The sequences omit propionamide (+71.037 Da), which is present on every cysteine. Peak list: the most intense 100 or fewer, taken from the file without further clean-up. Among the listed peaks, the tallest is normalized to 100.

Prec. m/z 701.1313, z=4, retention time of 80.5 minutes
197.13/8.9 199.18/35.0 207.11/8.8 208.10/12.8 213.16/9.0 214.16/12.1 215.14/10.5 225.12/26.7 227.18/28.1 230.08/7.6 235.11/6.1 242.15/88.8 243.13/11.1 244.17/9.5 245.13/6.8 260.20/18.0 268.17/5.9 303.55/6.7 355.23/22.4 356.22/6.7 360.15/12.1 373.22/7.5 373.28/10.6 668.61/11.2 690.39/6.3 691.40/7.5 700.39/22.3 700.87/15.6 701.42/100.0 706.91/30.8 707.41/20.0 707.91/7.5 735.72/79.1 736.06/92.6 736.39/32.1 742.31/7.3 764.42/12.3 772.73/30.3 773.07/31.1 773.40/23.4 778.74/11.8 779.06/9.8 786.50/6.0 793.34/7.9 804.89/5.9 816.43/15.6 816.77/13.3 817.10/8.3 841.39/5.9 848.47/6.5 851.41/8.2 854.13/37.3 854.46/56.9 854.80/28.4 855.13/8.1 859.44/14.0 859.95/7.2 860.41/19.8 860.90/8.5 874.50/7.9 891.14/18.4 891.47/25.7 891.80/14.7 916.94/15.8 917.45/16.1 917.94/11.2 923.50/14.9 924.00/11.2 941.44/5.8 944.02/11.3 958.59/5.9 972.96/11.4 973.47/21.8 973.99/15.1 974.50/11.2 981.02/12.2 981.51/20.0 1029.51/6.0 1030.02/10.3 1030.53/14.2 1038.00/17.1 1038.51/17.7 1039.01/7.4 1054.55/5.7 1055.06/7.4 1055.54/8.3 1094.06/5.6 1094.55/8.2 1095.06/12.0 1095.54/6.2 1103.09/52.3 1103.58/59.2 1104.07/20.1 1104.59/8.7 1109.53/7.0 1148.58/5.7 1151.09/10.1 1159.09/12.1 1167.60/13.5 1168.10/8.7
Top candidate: LQLLEPFDKW[Trp->Kynurenin]DGRDLEDLQILIK
Est. probability: 0.90
Alternatives: nothing close
Theoretical neutral mass: 2800.5011 Da
Matched intensity: 58%
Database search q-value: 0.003
Protein's organism: Bos taurus
Measured neutral mass: 2800.496 Da
Residues the ladder does not order: L1-Q2, K9-W10, G12-D14, L15-D17, I22-K23
Peak annotations:
int. LL-CO: 199.18
a2: 214.16
int. LE-CO: 215.14
b2-NH3: 225.12
int. LL: 227.18
b2: 242.15
int. LE: 243.13
int. PF: 245.13
y2: 260.20
b3: 355.23
int. PFD: 360.15
y3: 373.28
y12++: 706.91
y12++ 13C: 707.41
y12++ 13C2: 707.91
y18+++: 735.72
y18+++ 13C: 736.06
y18+++ 13C2: 736.39
y13++: 764.42
b19+++: 772.73
b19+++ 13C: 773.07
b19+++ 13C2: 773.40
y19+++: 778.74
y20+++: 816.43
y21+++: 854.13
b14++: 859.44
y15++: 923.50
y15++ 13C: 924.00
y16++: 981.02
b17-NH3++: 1029.51
b17-NH3++ 13C: 1030.02
b17++: 1038.00
b17++ 13C: 1038.51
b17++ 13C2: 1039.01
y17++: 1054.55
y18-H2O++: 1094.06
b18++: 1094.55
b18++ 13C: 1095.06
y18++: 1103.09
y18++ 13C: 1103.58
y18++ 13C2: 1104.07
y19-NH3++: 1159.09
y19++: 1167.60
y19++ 13C: 1168.10

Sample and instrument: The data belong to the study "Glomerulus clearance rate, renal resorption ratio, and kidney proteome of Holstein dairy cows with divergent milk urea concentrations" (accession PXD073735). Sample from Bos taurus. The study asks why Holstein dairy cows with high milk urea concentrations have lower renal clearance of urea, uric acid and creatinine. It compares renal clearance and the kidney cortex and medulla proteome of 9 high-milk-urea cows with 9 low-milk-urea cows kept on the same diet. Experimental condition: strain: German Holstein; material: kidney cortex and medulla; medium: total mixed ration, 15% crude protein. Digestion protease: trypsin. Mass spectrometer used: Q Exactive HF.